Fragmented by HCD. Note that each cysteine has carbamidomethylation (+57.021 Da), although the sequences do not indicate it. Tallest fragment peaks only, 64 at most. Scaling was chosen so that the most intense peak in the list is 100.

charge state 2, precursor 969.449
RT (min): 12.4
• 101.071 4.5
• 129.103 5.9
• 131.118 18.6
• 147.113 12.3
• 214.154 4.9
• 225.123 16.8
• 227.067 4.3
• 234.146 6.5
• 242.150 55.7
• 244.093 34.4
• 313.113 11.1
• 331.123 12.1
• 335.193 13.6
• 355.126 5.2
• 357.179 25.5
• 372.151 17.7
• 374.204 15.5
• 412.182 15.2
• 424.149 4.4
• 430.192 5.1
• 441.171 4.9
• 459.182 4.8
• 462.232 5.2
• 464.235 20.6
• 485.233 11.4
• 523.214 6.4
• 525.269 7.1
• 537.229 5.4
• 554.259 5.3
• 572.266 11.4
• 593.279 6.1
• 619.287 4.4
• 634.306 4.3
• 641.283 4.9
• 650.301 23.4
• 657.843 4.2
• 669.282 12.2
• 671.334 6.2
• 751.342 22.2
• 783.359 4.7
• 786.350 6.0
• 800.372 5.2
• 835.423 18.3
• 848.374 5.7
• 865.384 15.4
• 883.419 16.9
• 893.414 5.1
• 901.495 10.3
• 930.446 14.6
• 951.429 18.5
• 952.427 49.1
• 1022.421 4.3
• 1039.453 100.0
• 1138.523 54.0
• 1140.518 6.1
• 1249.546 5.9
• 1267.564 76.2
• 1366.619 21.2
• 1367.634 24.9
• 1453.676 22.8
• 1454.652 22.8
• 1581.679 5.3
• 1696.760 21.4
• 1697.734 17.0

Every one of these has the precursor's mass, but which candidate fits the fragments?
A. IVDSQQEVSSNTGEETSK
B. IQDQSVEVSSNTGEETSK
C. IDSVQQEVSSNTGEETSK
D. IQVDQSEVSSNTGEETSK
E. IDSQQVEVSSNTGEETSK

Answer: B
Series b and y, matched ions: 14 for A, 21 for B, 14 for C, 16 for D and 16 for E.

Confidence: 0.99
Fragment annotation:
  147.11 y1 +K
  234.15 y2 +S
  335.19 y3 +T
  464.24 y4 +E
  593.28 y5 +E
  650.30 y6 +G
  751.34 y7 +T
  865.38 y8 +N
  952.43 y9 +S
  1039.45 y10 +S
  1138.52 y11 +V
  1267.56 y12 +E
  1366.62 y13 +V
  1453.68 y14 +S
  1696.76 y16 +DQ
  242.15 b2 +IQ
  357.18 b3 +D
  485.23 b4 +Q
  572.27 b5 +S
  671.33 b6 +V
  800.37 b7 +E
  129.10 y1-H2O
  848.37 y8-NH3
  1022.42 y10-NH3
  1249.55 y12-H2O
  225.12 b2-NH3
  554.26 b5-H2O
  783.36 b7-NH3
  214.15 a2
  244.09 internal-QD
  313.11 internal-DQS-H2O
  331.12 internal-DQS
  372.15 internal-QDQ
  430.19 internal-DQSV
  459.18 internal-QDQS
  101.07 immonium Q
  1367.63 y13 isotope